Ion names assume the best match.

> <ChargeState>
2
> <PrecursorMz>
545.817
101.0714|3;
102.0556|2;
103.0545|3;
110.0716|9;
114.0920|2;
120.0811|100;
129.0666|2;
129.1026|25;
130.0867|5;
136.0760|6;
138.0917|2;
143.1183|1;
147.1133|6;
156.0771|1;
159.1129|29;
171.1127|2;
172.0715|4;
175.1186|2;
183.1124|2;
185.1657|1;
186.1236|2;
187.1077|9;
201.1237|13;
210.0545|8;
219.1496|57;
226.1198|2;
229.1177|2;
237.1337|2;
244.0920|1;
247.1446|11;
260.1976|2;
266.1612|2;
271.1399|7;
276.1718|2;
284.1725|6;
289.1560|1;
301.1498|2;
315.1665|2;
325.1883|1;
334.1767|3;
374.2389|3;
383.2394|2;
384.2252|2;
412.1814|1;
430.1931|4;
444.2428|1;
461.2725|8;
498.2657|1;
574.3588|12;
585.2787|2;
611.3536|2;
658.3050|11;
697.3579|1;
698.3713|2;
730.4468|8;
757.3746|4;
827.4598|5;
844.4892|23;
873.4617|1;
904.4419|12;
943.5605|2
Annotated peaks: immonium F 120.08, a2 219.15, y1-H2O 129.10, y8 844.49, int(LS) 201.12, y5 574.36, b2 247.14, y4 461.27, y7 730.45, int(VNG) 271.14, y1 147.11, y8-NH3 827.46, y1-NH3 130.09, int(NG) 172.07, y3 374.24, y2 260.20, y9 943.56, int(LSN) 315.17, int(NGVL) 384.23, int(LS-H2O) 183.11, y4-NH3 444.24
Best hit: FVNGVLSNIK
Certainty: 0.99
Monoisotopic mass: 1089.6182 Da | Intensity explained: 66% | Protein match: Transcription antitermination protein NusB (nusB, P54520) | Residues: 116-125 | Taxon: Bacillus subtilis

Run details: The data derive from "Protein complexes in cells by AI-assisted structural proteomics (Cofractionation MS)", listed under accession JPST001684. The sample under study is from Bacillus subtilis subsp. subtilis str. 168. The sample was digested using trypsin. The data come from Q Exactive.